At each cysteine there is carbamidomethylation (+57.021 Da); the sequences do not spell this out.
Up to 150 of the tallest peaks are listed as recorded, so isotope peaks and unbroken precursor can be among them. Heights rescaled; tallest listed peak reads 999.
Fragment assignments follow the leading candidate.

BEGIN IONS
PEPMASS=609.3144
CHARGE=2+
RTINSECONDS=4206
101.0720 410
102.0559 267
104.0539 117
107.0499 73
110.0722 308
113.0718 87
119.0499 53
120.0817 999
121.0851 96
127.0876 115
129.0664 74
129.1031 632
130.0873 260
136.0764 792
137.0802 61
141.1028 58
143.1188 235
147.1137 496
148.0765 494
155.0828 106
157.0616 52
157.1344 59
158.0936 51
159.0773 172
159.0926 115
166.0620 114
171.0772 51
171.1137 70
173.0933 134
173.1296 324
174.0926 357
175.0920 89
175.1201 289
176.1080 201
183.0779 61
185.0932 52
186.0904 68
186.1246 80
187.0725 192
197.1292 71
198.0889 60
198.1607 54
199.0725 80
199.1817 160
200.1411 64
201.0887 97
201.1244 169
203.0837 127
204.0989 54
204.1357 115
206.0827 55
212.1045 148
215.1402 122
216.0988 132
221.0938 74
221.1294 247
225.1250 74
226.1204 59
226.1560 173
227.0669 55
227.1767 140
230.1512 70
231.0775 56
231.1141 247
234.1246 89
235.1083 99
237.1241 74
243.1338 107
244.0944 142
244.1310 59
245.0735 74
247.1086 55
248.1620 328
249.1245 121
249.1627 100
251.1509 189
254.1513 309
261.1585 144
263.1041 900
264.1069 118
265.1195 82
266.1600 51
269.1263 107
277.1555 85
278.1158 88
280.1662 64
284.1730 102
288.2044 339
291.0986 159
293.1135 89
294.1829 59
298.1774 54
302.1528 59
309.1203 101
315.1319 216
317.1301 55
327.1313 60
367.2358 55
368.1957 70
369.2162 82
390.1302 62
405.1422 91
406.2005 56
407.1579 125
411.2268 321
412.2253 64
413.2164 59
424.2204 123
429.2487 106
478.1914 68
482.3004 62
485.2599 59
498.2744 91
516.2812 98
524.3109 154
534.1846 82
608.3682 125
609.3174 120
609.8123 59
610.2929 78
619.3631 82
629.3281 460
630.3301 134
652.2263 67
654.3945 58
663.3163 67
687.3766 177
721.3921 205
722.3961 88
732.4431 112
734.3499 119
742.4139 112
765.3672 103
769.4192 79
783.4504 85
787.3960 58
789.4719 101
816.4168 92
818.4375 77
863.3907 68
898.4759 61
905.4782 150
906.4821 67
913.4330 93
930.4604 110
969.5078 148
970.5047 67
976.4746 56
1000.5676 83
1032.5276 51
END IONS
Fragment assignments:
ion	m/z
y1+	147.1137
y2+	284.1730
y3+	413.2164
y5+	654.3945
y6+	769.4192
y8+	969.5078
y8++	485.2599
b2+	249.1245
y1-H2O+	129.1031
y1-NH3+	130.0873
y2-H2O+	266.1600
b2-H2O+	231.1141
b3-H2O+	302.1528
b7-H2O+	787.3960
a2+	221.1294
prec++	609.3174
immonium E	102.0559
immonium H	110.0722
immonium F	120.0817
immonium F isotope	121.0851
y8+ isotope	970.5047
First choice: FTAEDIKEHK (tentative, 40%)
Observed mass: 1216.614 Da

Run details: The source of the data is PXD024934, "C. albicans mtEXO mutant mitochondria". The sample material stems from Candida albicans. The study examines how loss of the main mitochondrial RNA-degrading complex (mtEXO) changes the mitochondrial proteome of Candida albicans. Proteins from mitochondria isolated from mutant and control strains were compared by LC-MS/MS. Recorded for this sample: material: isolated mitochondria; extract: FASP trypsin digest. The peptides result from digestion with trypsin. For these measurements the instrument was LTQ Orbitrap Elite and fragmentation was done by HCD.